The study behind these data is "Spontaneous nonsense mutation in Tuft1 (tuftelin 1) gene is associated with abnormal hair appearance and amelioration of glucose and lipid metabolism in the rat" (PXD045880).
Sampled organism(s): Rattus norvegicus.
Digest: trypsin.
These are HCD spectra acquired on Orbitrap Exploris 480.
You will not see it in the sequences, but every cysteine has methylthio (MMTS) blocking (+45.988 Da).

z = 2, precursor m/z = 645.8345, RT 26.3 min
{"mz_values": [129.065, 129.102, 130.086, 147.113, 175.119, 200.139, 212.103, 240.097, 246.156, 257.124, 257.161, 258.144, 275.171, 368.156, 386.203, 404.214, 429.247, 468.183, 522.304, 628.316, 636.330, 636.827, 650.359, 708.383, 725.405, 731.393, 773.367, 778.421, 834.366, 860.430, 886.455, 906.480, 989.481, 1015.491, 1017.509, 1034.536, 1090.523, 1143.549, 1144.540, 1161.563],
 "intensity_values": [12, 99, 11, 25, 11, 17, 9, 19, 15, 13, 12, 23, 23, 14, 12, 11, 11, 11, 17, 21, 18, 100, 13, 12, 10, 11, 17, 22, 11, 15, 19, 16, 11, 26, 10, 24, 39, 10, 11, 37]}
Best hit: QQQQQQYLAR
Conf.: 0.99
Lower-ranked matches: none close
Modifications: none | Elemental formula: C54H87N19O18 | Theoretical neutral mass: 1289.6476 Da | Mass error: +5.3 ppm | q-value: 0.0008 | Measured neutral mass: 1289.654 Da
Annotated peaks: [(175.119, "y1"), (240.097, "b2-NH3"), (246.156, "y2"), (257.124, "b2"), (368.156, "b3-NH3"), (522.304, "y4"), (636.827, "p-H2O^2"), (650.359, "y5"), (778.421, "y6"), (906.480, "y7"), (1017.509, "y8-NH3"), (1034.536, "y8")]
Probably co-isolated: KATEEDVLEQK, 2+, precursor 645.33. Ions: y1 147.113, b2 200.139, y2 275.171, y3 404.214, y6 731.393, b7 773.367, y7 860.430, b8 886.455, y8 989.481, b9 1015.491, y9 1090.523, b10 1143.549, y10 1161.563